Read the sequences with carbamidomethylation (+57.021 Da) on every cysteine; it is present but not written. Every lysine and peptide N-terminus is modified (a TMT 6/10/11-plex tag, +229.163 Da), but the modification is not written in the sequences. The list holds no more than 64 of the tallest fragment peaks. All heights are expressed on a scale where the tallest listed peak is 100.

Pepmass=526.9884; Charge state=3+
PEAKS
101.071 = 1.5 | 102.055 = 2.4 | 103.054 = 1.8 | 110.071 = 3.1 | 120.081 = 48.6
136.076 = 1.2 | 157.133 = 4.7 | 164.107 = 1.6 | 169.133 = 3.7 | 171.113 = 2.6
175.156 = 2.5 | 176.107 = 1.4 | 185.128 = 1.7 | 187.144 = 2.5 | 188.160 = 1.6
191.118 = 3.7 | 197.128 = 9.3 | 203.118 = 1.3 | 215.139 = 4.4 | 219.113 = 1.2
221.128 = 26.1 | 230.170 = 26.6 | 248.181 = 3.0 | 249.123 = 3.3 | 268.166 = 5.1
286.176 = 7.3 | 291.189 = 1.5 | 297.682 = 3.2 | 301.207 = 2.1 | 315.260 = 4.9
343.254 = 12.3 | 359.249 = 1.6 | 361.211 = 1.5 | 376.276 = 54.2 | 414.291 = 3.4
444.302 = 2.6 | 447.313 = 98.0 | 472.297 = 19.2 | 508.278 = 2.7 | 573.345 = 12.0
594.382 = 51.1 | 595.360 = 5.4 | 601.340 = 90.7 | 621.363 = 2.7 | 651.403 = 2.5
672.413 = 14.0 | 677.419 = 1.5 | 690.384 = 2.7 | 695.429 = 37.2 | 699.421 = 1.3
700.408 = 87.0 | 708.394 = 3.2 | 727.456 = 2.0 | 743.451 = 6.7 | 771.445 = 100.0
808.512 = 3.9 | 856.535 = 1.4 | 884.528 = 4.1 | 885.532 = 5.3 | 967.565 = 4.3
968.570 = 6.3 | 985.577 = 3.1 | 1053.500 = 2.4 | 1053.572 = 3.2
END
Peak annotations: 102.06 -> imm E | 120.08 -> imm F | 157.13 -> int(AI-28) | 171.11 -> int(VA) | 185.13 -> int(AI) | 187.14 -> int(IT-28) | 191.12 -> int(FA-28) | 197.13 -> int(IT-18) | 215.14 -> int(IT) | 219.11 -> int(FA) | 221.13 -> int(TF-28) | 230.17 -> whole tag | 249.12 -> int(TF) | 268.17 -> int(AIT-18) | 286.18 -> int(AIT) | 315.26 -> a1 | 343.25 -> b1 | 359.25 -> y1-17 | 376.28 -> y1 | 444.30 -> a2 | 447.31 -> y2 | 472.30 -> b2 | 573.35 -> a3 | 594.38 -> y3 | 601.34 -> b3 | 672.41 -> a4 | 677.42 -> y4-18 | 695.43 -> y4 | 700.41 -> b4 | 743.45 -> a5 | 771.45 -> b5 | 808.51 -> y5 | 856.54 -> a6 | 884.53 -> b6 | 967.57 -> b7-18 | 985.58 -> b7
Sequences that fit:
1. LEEVAITFAK 0.99
Chemical formula: C68[13C]8H125N13[15N]2O20
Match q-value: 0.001
Protein: Trifunctional enzyme subunit alpha, mitochondrial (HADHA, P40939)
Observed mass: 1577.943 Da
Order taken from the database: none

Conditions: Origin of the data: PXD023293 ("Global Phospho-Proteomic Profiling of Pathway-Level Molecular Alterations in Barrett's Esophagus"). Source organism: Homo sapiens. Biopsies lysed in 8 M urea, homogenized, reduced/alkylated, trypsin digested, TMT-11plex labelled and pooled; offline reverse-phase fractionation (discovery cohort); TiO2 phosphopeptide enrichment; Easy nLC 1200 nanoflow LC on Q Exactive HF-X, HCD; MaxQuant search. Experimental condition: material: esophageal biopsy; multiplexed: Barrett's esophagus, paired adjacent normal and non-Barrett's control biopsies. Digested with trypsin. Acquisition was done on Q Exactive HF-X. Fragment m/z values are singly charged equivalents where a charge could be assigned, and as recorded otherwise.